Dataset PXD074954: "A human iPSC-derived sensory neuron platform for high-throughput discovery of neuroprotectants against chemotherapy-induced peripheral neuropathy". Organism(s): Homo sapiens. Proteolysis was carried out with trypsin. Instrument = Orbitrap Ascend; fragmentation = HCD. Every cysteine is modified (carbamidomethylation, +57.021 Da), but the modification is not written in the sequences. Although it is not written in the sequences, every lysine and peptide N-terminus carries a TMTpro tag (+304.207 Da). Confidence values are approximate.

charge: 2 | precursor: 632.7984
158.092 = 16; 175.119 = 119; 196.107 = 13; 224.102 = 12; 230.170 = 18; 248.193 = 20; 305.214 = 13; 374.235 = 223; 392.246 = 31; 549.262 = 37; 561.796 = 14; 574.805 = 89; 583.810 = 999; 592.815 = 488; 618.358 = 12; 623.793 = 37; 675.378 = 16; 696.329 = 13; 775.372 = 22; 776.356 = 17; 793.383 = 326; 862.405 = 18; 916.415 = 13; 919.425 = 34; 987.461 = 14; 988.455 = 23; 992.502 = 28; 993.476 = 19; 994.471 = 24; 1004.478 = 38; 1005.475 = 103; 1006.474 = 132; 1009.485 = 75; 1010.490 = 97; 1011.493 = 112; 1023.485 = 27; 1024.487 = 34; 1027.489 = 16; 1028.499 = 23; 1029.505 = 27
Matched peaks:
158.092	y1-NH3
175.119	y1
305.214	cleaved tag
549.262	y5
583.810	p-H3PO4++
618.358	b3-H3PO4
623.793	p-H2O++
675.378	b4-H3PO4
696.329	y6
775.372	y7-H2O
776.356	y7-NH3
793.383	y7
992.502	b7-H3PO4
Putative peptide: S[+79.9663]PFGSTER
Conf.: 99%
Elemental formula: C45[13C]7H83N12[15N]2O20P; Calculated monoisotopic mass: 1263.5821 Da; Mass error: +0.1 ppm; Explained intensity: 49%; Bond coverage: 4 of 7; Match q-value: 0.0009; From protein: Male-specific lethal 1 homolog (MSL1, Q68DK7); Neutral mass: 1263.582 Da